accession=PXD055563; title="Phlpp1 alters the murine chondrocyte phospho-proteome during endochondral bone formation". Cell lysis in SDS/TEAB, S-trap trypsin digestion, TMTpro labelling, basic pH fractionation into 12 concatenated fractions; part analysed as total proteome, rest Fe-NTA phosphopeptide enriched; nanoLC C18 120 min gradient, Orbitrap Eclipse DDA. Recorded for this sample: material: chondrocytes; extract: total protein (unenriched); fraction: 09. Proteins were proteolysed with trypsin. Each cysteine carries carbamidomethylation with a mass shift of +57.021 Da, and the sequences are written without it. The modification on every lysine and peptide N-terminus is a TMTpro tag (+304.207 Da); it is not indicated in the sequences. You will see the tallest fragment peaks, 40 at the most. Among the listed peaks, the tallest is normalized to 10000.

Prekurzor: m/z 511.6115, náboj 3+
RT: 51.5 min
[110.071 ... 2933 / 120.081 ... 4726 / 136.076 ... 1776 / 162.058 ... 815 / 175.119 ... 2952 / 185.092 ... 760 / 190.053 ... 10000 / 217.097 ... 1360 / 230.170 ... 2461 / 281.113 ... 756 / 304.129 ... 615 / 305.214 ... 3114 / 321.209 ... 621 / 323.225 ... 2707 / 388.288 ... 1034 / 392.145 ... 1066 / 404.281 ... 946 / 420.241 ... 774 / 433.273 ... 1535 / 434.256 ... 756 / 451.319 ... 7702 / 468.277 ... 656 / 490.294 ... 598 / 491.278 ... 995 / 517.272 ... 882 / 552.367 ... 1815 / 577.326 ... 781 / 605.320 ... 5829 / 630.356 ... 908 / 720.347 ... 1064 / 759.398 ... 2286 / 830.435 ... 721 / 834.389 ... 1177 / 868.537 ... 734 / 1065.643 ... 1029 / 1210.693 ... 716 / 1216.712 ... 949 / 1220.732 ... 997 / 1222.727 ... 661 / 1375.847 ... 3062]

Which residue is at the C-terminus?
K, that is, lysine.

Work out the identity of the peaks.
451.319: y1, 552.367: y2, 433.273: b1, 490.294: b2, 605.320: b3, 720.347: b4, 834.389: b5, 577.326: a3, 120.081: immonium F, 305.214: cleaved tag

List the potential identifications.
QGDDNFTK - confident

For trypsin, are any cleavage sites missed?
No site was missed.

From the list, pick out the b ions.
b1, b2, b3, b4 and b5.